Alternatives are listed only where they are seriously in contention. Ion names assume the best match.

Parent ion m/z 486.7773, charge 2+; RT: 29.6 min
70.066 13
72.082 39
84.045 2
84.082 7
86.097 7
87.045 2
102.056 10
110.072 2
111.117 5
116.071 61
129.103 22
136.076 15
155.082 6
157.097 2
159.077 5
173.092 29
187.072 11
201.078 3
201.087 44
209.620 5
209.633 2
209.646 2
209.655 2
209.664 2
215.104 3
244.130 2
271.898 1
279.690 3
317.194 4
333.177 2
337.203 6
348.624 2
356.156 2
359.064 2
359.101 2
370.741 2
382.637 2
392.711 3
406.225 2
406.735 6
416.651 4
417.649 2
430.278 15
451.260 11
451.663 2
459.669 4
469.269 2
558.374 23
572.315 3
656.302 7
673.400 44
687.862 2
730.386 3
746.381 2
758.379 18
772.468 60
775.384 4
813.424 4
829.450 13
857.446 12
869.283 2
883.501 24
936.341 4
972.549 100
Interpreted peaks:
317.194 y3
430.278 y4
558.374 y5
279.690 y5^2
673.400 y6
337.203 y6^2
772.468 y7
451.260 y8^2
201.087 b2
406.735 b7^2
883.501 b8
173.092 a2
972.549 p
215.104 int(VD)
244.130 int(DK)
72.082 imm(V)
84.045 imm(E-H2O)
84.082 imm(K-NH3)
86.097 imm(L/I)
102.056 imm(E)
Peptide: AEVDKLRAA, firm, 99%
PTMs: none
Molecular formula: C41H73N13O14
Monoisotopic mass: 971.5400 Da
Error: +0.1 ppm
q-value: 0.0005
Residues the ladder does not order: none

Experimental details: The sample under study is from Homo sapiens. Survey of the MHC class I immunopeptidome of primary high-grade serous ovarian cancer tumors to find tumor-specific antigens, including those from non-exonic and aberrantly expressed sequences. Each tumor was analysed separately, with some tumors injected twice; there are no treatment or control groups. No protease step here; the peptides were measured undigested. Acquisition was done on Q Exactive HF.